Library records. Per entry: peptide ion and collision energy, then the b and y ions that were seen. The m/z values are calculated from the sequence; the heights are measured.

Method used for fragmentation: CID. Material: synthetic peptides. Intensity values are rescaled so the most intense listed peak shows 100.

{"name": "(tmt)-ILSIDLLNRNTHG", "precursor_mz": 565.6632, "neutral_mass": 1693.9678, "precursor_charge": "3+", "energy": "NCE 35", "peakList": {"213.098": [5.00, "y2"],"314.146": [1.00, "y3"],"343.254": [5.00, "b1"],"349.670": [32.01, "y6++"],"406.212": [7.00, "y7++"],"428.189": [4.00, "y4"],"456.338": [11.00, "b2"],"462.754": [62.99, "y8++"],"520.268": [18.99, "y9++"],"543.370": [27.00, "b3"],"584.290": [4.00, "y5"],"620.326": [2.00, "y11++"],"634.400": [7.00, "b9++"],"656.454": [6.00, "b4"],"676.868": [3.00, "y12++"],"691.422": [29.00, "b10++"],"698.333": [21.00, "y6"],"741.946": [100.00, "b11++"],"771.481": [71.00, "b5"],"811.417": [10.00, "y7"],"884.565": [14.00, "b6"],"924.501": [3.00, "y8"],"1039.528": [1.00, "y9"]}}

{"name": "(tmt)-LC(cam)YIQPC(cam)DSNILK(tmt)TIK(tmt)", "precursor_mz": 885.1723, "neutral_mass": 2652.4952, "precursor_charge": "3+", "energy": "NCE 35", "peakList": {"376.276": [50.00, "y1"],"687.958": [100.00, "y8++"],"779.432": [50.00, "b4"],"874.013": [100.00, "y11++"],"907.491": [100.00, "b5"],"1156.131": [50.00, "y15++"],"1279.601": [100.00, "b8"]}}

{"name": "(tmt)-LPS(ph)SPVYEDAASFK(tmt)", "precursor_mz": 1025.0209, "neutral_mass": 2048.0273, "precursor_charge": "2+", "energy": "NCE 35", "peakList": {"343.254": [28.73, "b1"],"376.276": [64.37, "y1"],"440.307": [4.60, "b2"],"498.764": [2.30, "y7++"],"523.344": [9.20, "y2"],"580.295": [11.49, "y8++"],"607.305": [2.30, "b3"],"610.376": [16.09, "y3"],"629.829": [10.35, "y9++"],"678.356": [6.90, "y10++"],"681.413": [9.20, "y4"],"694.337": [8.05, "b4"],"721.872": [11.49, "y11++"],"752.450": [47.11, "y5"],"791.390": [10.35, "b5"],"805.371": [26.43, "y12++"],"853.897": [25.28, "y13++"],"867.477": [36.78, "y6"],"890.459": [17.24, "b6"],"996.520": [100.00, "y7"],"1053.522": [9.20, "b7"],"1159.583": [17.24, "y8"],"1182.565": [22.98, "b8"],"1258.652": [14.94, "y9"],"1297.591": [16.09, "b9"],"1355.704": [32.18, "y10"],"1368.629": [8.05, "b10"],"1439.666": [3.45, "b11"],"1442.736": [29.88, "y11"],"1526.698": [3.45, "b12"],"1609.735": [32.18, "y12"],"1673.766": [10.35, "b13"],"1706.788": [19.54, "y13"]}}

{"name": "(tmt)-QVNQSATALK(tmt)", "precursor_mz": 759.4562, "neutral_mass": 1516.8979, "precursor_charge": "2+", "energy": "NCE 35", "peakList": {"358.229": [54.54, "b1"],"376.276": [100.00, "y1"],"457.297": [22.73, "b2"],"474.290": [4.54, "y7++"],"489.360": [36.35, "y2"],"531.311": [4.54, "y8++"],"560.397": [31.81, "y3"],"571.340": [31.81, "b3"],"580.845": [13.64, "y9++"],"661.445": [40.92, "y4"],"699.399": [50.00, "b4"],"732.482": [63.62, "y5"],"786.431": [18.18, "b5"],"819.514": [45.46, "y6"],"857.468": [22.73, "b6"],"947.572": [22.73, "y7"],"958.516": [27.27, "b7"],"1029.553": [27.27, "b8"],"1061.615": [68.16, "y8"],"1142.637": [54.54, "b9"],"1160.684": [50.00, "y9"]}}

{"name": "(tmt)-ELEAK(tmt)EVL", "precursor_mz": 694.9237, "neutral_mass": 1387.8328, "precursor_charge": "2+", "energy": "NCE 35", "peakList": {"359.213": [14.00, "b1"],"360.213": [2.00, "y3"],"472.297": [8.00, "b2"],"515.321": [18.99, "b5++"],"579.842": [95.02, "b6++"],"601.339": [22.00, "b3"],"629.376": [100.00, "b7++"],"672.377": [10.00, "b4"],"717.471": [6.00, "y4"],"788.508": [18.01, "y5"],"917.551": [10.00, "y6"],"1030.635": [14.00, "y7"]}}

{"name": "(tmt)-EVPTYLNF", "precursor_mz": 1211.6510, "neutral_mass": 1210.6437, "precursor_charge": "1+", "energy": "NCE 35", "peakList": {"359.213": [23.33, "b1"],"458.281": [100.00, "b2"],"555.334": [5.00, "b3"],"556.277": [11.66, "y4"],"656.382": [35.01, "b4"],"657.324": [33.33, "y5"],"754.377": [33.33, "y6"],"819.445": [70.02, "b5"],"853.445": [10.00, "y7"],"932.529": [73.34, "b6"],"1046.572": [43.33, "b7"]}}

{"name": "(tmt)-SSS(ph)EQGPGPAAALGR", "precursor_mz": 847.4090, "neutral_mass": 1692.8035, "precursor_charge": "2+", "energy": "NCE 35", "peakList": {"317.202": [12.00, "b1"],"328.198": [2.00, "y7++"],"345.224": [32.01, "y3"],"404.234": [8.00, "b2"],"405.235": [2.00, "y9++"],"416.262": [15.00, "y4"],"433.746": [13.00, "y10++"],"487.299": [22.00, "y5"],"558.336": [12.00, "y6"],"562.296": [6.00, "y12++"],"571.233": [15.00, "b3"],"645.796": [13.00, "y13++"],"655.389": [28.00, "y7"],"689.312": [28.00, "y14++"],"700.275": [37.01, "b4"],"712.410": [23.00, "y8"],"809.463": [100.00, "y9"],"828.334": [62.01, "b5"],"866.484": [74.02, "y10"],"885.355": [30.00, "b6"],"982.408": [7.00, "b7"],"994.543": [38.99, "y11"],"1039.429": [16.00, "b8"],"1123.585": [58.98, "y12"],"1136.482": [5.00, "b9"],"1207.519": [16.00, "b10"],"1278.557": [11.00, "b11"],"1290.584": [7.00, "y13"],"1349.594": [26.00, "b12"],"1377.616": [2.00, "y14"],"1462.678": [10.00, "b13"],"1519.699": [13.00, "b14"]}}

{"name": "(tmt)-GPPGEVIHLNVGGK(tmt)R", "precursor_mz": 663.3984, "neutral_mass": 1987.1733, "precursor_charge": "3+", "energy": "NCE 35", "peakList": {"287.192": [22.22, "b1"],"323.714": [4.44, "y4++"],"373.248": [6.67, "y5++"],"384.244": [6.67, "b2"],"430.269": [6.67, "y6++"],"481.297": [2.22, "b3"],"486.811": [11.11, "y7++"],"508.790": [46.66, "b8++"],"532.377": [4.44, "y2"],"538.319": [8.89, "b4"],"555.341": [31.10, "y8++"],"565.332": [24.44, "b9++"],"589.398": [13.33, "y3"],"611.883": [37.77, "y9++"],"622.353": [53.32, "b10++"],"646.420": [48.88, "y4"],"667.361": [17.77, "b5"],"671.888": [13.33, "b11++"],"700.398": [8.89, "b12++"],"725.938": [6.67, "y11++"],"728.909": [6.67, "b13++"],"745.488": [13.33, "y5"],"754.449": [11.11, "y12++"],"766.430": [46.66, "b6"],"802.975": [20.00, "y13++"],"851.502": [64.45, "y14++"],"859.531": [35.55, "y6"],"879.514": [100.00, "b7"],"907.538": [55.57, "b14++"],"972.615": [24.44, "y7"],"1016.573": [4.44, "b8"],"1109.674": [13.33, "y8"],"1222.758": [4.44, "y9"],"1243.700": [2.22, "b10"],"1604.943": [2.22, "y13"]}}

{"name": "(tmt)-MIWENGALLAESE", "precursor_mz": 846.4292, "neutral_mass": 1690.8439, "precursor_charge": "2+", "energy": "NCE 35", "peakList": {"364.135": [10.00, "y3"],"435.172": [25.00, "y4"],"474.295": [20.00, "b2"],"548.256": [20.00, "y5"],"660.374": [34.99, "b3"],"661.340": [25.00, "y6"],"732.377": [25.00, "y7"],"789.399": [60.02, "y8"],"903.442": [30.01, "y9"],"960.481": [15.01, "b6"],"1031.518": [60.02, "b7"],"1032.484": [40.01, "y10"],"1144.602": [80.01, "b8"],"1218.564": [15.01, "y11"],"1257.686": [100.00, "b9"],"1328.723": [50.00, "b10"],"1457.766": [20.00, "b11"]}}

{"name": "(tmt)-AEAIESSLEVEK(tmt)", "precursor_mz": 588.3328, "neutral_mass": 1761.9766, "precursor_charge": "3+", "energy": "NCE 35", "peakList": {"302.697": [2.99, "y3++"],"367.218": [4.48, "y4++"],"376.276": [71.65, "y1"],"423.760": [1.49, "y5++"],"430.250": [1.49, "b2"],"467.276": [2.99, "y6++"],"501.287": [4.48, "b3"],"505.318": [100.00, "y2"],"510.792": [1.49, "y7++"],"575.314": [8.96, "y8++"],"604.387": [41.80, "y3"],"614.371": [10.45, "b4"],"631.856": [1.49, "y9++"],"667.374": [2.99, "y10++"],"731.896": [5.97, "y11++"],"733.429": [29.85, "y4"],"743.414": [10.45, "b5"],"830.446": [7.46, "b6"],"917.478": [13.44, "b7"],"1030.562": [5.97, "b8"],"1159.604": [5.97, "b9"]}}